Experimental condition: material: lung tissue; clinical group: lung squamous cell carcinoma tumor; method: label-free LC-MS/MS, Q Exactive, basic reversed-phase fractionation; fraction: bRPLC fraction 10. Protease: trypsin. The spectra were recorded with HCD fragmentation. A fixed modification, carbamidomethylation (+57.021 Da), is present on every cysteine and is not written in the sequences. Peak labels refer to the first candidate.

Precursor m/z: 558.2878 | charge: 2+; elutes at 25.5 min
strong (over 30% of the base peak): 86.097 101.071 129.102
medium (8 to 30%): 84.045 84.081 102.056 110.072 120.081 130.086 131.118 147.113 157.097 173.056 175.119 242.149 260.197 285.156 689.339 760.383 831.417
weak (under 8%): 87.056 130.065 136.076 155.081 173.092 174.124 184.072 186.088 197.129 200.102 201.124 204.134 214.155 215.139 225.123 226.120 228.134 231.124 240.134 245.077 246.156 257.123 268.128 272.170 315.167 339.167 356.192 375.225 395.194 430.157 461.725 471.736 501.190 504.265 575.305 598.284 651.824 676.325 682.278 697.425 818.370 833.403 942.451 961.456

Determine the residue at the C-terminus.
That is lysine (K).

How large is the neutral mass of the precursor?
A neutral mass of 1114.561 Da follows from (m/z − 1.00728) × 2.

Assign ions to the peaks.
147.113: y(1), 260.197: y(2), 375.225: y(3), 504.265: y(4), 575.305: y(5), 689.339: y(6), 760.383: y(7), 831.417: y(8), 157.097: b(1), 285.156: b(2), 356.192: b(3), 130.086: y(1)-NH3, 942.451: y(9)-NH3, 471.736: y(9)-NH3²⁺, 268.128: b(2)-NH3, 339.167: b(3)-NH3, 129.102: a(1), 186.088: int(AN), 200.102: int(QA), 245.077: int(ED), 257.123: int(AAN), 430.157: int(NAED), 84.045: Imm-E-H2O, 84.081: Imm-K-NH3, 86.097: Imm-L/I, 87.056: Imm-N, 101.071: Imm-Q, 102.056: Imm-E

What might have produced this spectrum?
(+43.01)-LQAANAEDIK
Estimated confidence: confident
Other candidates: none